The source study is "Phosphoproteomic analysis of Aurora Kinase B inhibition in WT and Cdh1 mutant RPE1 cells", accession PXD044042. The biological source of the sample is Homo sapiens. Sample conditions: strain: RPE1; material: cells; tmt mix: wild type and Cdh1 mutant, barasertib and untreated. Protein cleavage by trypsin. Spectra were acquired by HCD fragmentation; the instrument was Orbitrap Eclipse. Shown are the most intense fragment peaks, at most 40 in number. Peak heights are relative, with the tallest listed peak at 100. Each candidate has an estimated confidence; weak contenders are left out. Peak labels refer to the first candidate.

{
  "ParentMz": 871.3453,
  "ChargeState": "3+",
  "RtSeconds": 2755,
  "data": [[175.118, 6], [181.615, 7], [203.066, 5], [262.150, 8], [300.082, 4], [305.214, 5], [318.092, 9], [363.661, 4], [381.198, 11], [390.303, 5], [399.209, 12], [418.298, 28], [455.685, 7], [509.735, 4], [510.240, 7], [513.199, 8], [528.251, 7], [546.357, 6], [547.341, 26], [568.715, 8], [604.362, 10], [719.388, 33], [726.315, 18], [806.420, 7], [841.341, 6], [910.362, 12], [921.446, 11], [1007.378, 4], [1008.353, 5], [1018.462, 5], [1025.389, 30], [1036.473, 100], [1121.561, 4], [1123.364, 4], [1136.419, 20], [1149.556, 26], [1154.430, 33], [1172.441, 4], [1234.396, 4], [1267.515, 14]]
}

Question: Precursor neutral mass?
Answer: Take the m/z, subtract 1.00728, multiply what remains by 3, and you get 2611.014 Da.

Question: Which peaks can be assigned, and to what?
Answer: 175.118 is y1 | 203.066 is internal-DS | 262.150 is y2 | 300.082 is internal-DSD-H2O | 305.214 is intact tag | 318.092 is internal-DSD | 363.661 is y6-H3PO4++ | 381.198 is y3-H2O | 390.303 is a1 | 399.209 is y3 | 418.298 is b1 | 510.240 is y4-H2O | 528.251 is y4 | 547.341 is b2 | 604.362 is b3 | 719.388 is b4 | 726.315 is y6-H3PO4 | 806.420 is b5 | 841.341 is y7-H3PO4 | 921.446 is b6 | 1018.462 is b7-H2O | 1036.473 is b7 | 1121.561 is a8 | 1123.364 is y9-H3PO4 | 1149.556 is b8

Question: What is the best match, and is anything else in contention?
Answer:
* [+304.2071]-LEGDSDDLLEDS[+79.9663]DS[+79.9663]EEHSR - 0.98

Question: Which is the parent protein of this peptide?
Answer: Dual E2 ubiquitin-conjugating enzyme/E3 ubiquitin-protein ligase BIRC6 (BIRC6, Q9NR09), residues 469 to 487.

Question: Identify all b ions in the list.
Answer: b1, b2, b3, b4, b5, b6, b7 and b8.

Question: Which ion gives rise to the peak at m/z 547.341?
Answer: m/z 547.341 is labelled b2, which refers to the first 2 residues (LE), charge 1+.

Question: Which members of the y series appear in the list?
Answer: y1, y2, y3 and y4.